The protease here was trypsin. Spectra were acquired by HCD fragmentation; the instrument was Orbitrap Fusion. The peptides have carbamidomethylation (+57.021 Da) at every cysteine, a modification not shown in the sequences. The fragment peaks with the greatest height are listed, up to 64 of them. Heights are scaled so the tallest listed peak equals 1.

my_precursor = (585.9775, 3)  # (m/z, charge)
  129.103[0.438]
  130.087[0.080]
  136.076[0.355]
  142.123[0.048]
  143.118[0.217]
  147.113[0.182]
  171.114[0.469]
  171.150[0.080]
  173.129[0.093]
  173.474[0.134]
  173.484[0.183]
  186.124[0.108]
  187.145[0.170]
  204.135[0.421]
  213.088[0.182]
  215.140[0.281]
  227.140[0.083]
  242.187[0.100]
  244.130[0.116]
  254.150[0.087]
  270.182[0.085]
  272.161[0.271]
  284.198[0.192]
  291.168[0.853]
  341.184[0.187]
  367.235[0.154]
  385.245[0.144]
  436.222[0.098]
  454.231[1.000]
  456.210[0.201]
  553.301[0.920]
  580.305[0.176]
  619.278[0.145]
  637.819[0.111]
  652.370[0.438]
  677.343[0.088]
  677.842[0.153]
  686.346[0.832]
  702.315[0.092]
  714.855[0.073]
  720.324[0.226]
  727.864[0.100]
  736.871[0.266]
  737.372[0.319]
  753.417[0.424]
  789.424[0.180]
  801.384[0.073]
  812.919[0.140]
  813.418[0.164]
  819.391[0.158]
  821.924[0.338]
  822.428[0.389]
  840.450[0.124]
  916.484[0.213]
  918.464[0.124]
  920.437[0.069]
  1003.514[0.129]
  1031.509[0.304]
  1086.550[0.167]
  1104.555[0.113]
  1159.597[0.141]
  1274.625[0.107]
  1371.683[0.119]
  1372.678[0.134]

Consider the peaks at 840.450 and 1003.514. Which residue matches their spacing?
Here the gap is 163.064, a match for tyrosine (Y) with its residue mass of 163.063.

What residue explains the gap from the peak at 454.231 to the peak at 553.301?
Here the gap is 99.070, a match for valine (V) with its residue mass of 99.068.

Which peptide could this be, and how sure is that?
LGLTPDKDYTVVYSGK
Posterior probability: 0.99

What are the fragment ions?
| m/z | ion |
|---|---|
| 129.10 | y1-H2O |
| 130.09 | y1-NH3 |
| 136.08 | imm(Y) |
| 143.12 | a2 |
| 147.11 | y1 |
| 171.11 | b2 |
| 186.12 | y2-H2O |
| 187.15 | internal LT-CO |
| 204.14 | y2 |
| 213.09 | internal PD |
| 215.14 | internal LT |
| 244.13 | internal DK |
| 254.15 | internal GLT-H2O |
| 272.16 | internal GLT |
| 284.20 | b3 |
| 291.17 | y3 |
| 341.18 | internal PDK |
| 367.24 | b4-H2O |
| 385.25 | b4 |
| 436.22 | y4-H2O |
| 454.23 | y4 |
| 456.21 | internal PDKD |
| 553.30 | y5 |
| 580.31 | y10(2+) |
| 619.28 | internal PDKDY |
| 637.82 | y11(2+) |
| 652.37 | y6 |
| 677.34 | y12-H2O(2+) |
| 686.35 | y12(2+) |
| 720.32 | internal PDKDYT |
| 727.86 | y13-H2O(2+) |
| 736.87 | y13(2+) |
| 737.37 | y13(2+) isotope |
| 753.42 | y7 |
| 812.92 | y15-H2O(2+) |
| 813.42 | y15-NH3(2+) |
| 821.92 | y15(2+) |
| 822.43 | y15(2+) isotope |
| 840.45 | b8 |
| 916.48 | y8 |
| 1003.51 | b9 |
| 1031.51 | y9 |
| 1086.55 | b10-H2O |
| 1104.56 | b10 |
| 1159.60 | y10 |
| 1274.63 | y11 |
| 1371.68 | y12 |
| 1372.68 | y12 isotope |

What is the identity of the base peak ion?
m/z 454.231 = y4; the last 4 residues (YSGK), charge 1+.

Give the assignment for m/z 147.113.
Identity of m/z 147.113: y1 - the last residue (K), charge 1+.

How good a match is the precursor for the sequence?
The m/z calculates to 585.9770, so the error is +0.9 ppm.

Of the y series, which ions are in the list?
y1, y2, y3, y4, y5, y6, y7, y8, y9, y10, y11, y12, y13 and y15.